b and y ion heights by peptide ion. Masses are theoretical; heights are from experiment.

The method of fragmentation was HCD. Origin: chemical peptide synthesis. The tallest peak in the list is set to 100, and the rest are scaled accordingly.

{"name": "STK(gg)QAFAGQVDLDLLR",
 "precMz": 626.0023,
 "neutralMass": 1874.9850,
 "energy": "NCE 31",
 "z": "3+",
 "mass": [175.119,189.087,288.203,315.664,389.198,401.287,424.717,431.225,453.227,516.314,559.283,566.791,629.398,744.425,777.389,843.493,848.426,905.448,971.552,1028.573,1033.506,1099.611,1132.575],
 "rel": [11,7,5,2,2,14,4,6,2,27,4,2,32,100,14,54,10,8,7,14,10,8,2],
 "ann": ["y1","b2","y2","b5^2","b6^2","y3","b7^2","b3","b8^2","y4","b4","b10^2","y5","y6","b6","y7","b7","b8","y8","y9","b9","y10","b10"]}

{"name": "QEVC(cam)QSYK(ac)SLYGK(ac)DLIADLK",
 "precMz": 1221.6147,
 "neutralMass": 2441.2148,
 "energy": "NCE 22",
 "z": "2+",
 "mass": [147.113,258.108,260.197,357.177,375.224,446.261,517.208,559.345,645.266,672.429,732.298,787.456,895.361,957.562,998.988,1014.583,1043.530,1065.467,1093.064,1177.646,1265.583,1290.730,1377.762,1428.646,1547.868,1655.773,1710.931,1797.963],
 "rel": [3,4,33,8,27,77,6,22,6,18,5,32,12,7,5,100,29,36,24,88,19,25,76,30,36,7,20,16],
 "ann": ["y1","b2","y2","b3","y3","y4","b4","y5","b5","y6","b6","y7","b7","y8","b16^2","y9","y17^2","b8","y18^2","y10","b10","y11","y12","b11","y13","b13","y14","y15"]}

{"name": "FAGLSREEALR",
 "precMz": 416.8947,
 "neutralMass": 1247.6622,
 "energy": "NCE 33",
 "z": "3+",
 "mass": [175.119,219.113,276.134,288.203,359.240,387.217,430.733,487.275,488.283,515.786,551.304,617.325],
 "rel": [20,7,2,1,6,1,8,5,6,100,94,8],
 "ann": ["y1","b2","b3","y2","y3","y6^2","y7^2","y8^2","y4","y9^2","y10^2","y5"]}

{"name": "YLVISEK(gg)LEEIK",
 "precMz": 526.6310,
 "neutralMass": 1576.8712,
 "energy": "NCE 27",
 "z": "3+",
 "mass": [147.113,260.197,277.155,316.187,376.223,389.239,437.256,474.263,489.307,501.777,518.282,545.293,576.339,595.327,601.835,631.366,651.369,707.911,873.504,947.520,1002.547,1089.579,1202.663],
 "rel": [17,20,75,1,20,9,10,1,3,5,25,55,1,1,61,30,100,22,12,1,7,55,5],
 "ann": ["y1","y2","b2","y5^2","b3","y3","y6^2","b7^2","b4","y7^2","y4","y8^2","b5","b9^2","y9^2","y5","y10^2","y11^2","y6","b7","y7","y8","y9"]}

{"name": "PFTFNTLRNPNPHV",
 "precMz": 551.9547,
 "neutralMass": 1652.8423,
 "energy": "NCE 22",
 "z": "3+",
 "mass": [118.086,245.128,255.145,346.176,352.198,473.764,489.264,493.245,524.288,546.285,563.294,581.310,651.833,654.844,677.337,700.359,705.368,768.889,778.902],
 "rel": [2,24,2,5,8,1,2,2,3,100,2,5,10,14,2,2,92,2,33],
 "ann": ["y1","b2","y2","b3","y3","y8^2","b8^2","b4","y9^2","b9^2","y5","y10^2","b11^2","y11^2","y6","b12^2","y12^2","b13^2","y13^2"]}

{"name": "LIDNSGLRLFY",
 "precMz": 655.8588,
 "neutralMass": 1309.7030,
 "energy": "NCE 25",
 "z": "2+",
 "mass": [182.081,227.175,329.150,342.202,435.246,442.234,456.245,491.788,543.277,565.322,598.335,599.317,600.299,711.419,713.383,768.440,855.472,869.484,969.515,982.568,1084.542,1129.636,1197.626],
 "rel": [12,33,14,11,8,2,3,14,8,13,10,5,1,4,1,23,15,11,19,20,100,9,6],
 "ann": ["y1","b2","y2","b3","b8^2","y3","b4","b9^2","b5","b10^2","y4","y10^2","b6","y5","b7","y6","y7","b8","y8","b9","y9","b10","y10"]}

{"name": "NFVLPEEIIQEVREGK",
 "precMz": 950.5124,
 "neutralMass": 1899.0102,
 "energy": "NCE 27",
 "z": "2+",
 "mass": [262.119,361.187,474.271,489.278,588.346,713.880,717.389,770.422,819.957,845.448,893.491,942.493,958.532,1055.577,1071.616,1200.658,1329.701,1426.754,1539.838,1638.906],
 "rel": [30,73,14,7,4,47,4,29,17,7,3,10,7,2,5,3,3,100,19,4],
 "ann": ["b2","b3","b4","y4","y5","y12^2","y6","y13^2","y14^2","y7","y15^2","b8","y8","b9","y9","y10","y11","y12","y13","y14"]}